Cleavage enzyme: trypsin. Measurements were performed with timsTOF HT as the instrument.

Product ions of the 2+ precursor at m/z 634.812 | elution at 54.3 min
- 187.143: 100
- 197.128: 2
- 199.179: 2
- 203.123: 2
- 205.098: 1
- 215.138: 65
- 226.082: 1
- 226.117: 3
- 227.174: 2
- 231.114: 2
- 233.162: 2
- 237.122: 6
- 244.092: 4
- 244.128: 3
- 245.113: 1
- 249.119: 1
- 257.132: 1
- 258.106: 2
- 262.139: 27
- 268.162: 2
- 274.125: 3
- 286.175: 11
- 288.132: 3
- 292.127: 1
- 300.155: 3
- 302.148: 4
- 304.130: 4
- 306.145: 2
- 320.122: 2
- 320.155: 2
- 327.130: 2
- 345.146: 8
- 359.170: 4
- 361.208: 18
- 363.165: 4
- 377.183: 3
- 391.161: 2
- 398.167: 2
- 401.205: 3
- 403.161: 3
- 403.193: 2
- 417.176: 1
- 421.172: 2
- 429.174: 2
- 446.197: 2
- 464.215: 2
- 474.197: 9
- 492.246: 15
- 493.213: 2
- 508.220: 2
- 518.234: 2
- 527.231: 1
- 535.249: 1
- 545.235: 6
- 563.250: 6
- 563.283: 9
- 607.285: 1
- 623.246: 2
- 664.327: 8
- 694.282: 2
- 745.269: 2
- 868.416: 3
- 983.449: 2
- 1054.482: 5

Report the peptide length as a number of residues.
The peptide has 12 residues.

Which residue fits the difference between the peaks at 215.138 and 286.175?
With a residue mass of 71.037, alanine (A) matches the gap of 71.037.

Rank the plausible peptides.
TIADGFTAMVDK, probability 99%

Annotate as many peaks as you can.
187.143 -> a2, 197.128 -> b2-H2O, 205.098 -> internal GF, 215.138 -> b2, 231.114 -> internal MV, 244.092 -> internal ADG, 244.128 -> y2-H2O, 245.113 -> y2-NH3, 262.139 -> y2, 268.162 -> b3-H2O, 286.175 -> b3, 288.132 -> internal GFT-H2O, 300.155 -> internal IAD, 304.130 -> internal TAM, 306.145 -> internal GFT, 320.122 -> internal DGF, 361.208 -> y3, 377.183 -> internal GFTA, 391.161 -> internal ADGF, 401.205 -> b4, 417.176 -> internal AMVD, 421.172 -> internal DGFT, 492.246 -> y4, 563.283 -> y5, 664.327 -> y6, 868.416 -> y8, 983.449 -> y9, 1054.482 -> y10

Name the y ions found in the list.
y2, y3, y4, y5, y6, y8, y9 and y10.